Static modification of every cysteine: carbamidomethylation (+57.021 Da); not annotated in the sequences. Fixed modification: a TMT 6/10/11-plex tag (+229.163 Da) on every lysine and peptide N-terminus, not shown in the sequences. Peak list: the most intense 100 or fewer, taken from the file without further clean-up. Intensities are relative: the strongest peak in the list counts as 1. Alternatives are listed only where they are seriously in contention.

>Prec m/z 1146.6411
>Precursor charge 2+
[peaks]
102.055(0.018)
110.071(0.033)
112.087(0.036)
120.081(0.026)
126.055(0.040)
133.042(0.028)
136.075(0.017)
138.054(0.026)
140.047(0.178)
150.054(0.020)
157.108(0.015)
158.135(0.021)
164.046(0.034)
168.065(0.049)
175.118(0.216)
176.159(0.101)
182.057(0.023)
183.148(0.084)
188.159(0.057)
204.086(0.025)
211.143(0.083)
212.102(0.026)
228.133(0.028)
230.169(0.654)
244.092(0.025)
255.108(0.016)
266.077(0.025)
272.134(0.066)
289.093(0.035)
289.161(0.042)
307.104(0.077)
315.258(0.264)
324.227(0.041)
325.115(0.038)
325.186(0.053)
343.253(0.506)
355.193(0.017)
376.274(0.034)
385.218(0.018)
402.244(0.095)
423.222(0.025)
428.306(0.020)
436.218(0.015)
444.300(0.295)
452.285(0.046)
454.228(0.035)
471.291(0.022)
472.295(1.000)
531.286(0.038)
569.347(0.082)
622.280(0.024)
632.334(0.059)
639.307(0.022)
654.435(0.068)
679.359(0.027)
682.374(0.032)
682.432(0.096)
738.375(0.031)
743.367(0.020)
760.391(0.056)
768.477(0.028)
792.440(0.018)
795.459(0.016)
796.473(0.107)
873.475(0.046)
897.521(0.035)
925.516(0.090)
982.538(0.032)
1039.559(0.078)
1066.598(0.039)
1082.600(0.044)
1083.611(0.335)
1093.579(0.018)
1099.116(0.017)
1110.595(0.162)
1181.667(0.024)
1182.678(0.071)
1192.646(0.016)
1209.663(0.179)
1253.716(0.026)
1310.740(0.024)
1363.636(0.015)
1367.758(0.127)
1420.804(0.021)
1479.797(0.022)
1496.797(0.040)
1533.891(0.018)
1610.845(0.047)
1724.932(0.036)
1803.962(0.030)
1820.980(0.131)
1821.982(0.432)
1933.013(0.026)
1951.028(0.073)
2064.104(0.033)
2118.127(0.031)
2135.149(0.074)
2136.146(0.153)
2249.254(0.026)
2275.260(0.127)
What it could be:
- LEPLNEGGAVPLLQTEINR, firm, 99%
PTMs: only the fixed ones | Calculated monoisotopic mass: 2291.2688 Da | Cleavages seen: 17 of 18 | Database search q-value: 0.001 | Organism: Nematostella vectensis | Precursor neutral mass: 2291.268 Da | Termini: one end was not made by the enzyme | Residues whose order the peaks leave open: P11-L12
Annotated peaks: b2 472.295; whole tag 230.169; b1 343.253; y9 1083.611; a2 444.300; a1 315.258; y1 175.118; b10 1209.663; b9 1110.595; y17 1820.980; y13 1367.758; b5 796.473; b4 682.432; y3 402.244; b6 925.516; internal PL-28 183.148; internal PL 211.143; b3 569.347; b8 1039.559; y10 1182.678; a4 654.435; y2-17 272.134; y5 632.334; y6 760.391; internal PLN 325.186; y15 1610.845; y7 873.475; internal PLLQ 452.285; a9 1082.600; y2 289.161; internal PLL 324.227; y14 1496.797; y4 531.286; immonium R-17 112.087; a6 897.521; internal EPLN 454.228; b7 982.538; internal PLLQTE 682.374; y17-17 1803.962; a5 768.477; internal LN 228.133; y11 1253.716; internal NE 244.092; a10 1181.667; y12 1310.740; y6-17 743.367; y3-17 385.218; immonium E 102.055; b10-17 1192.646; y1-18 157.108

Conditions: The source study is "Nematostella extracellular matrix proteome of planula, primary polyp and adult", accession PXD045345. The sample was prepared from Nematostella vectensis. Experimental condition: material: decellularized mesoglea (extracellular matrix). Digestion enzyme: trypsin. The mass spectrometer was Q Exactive.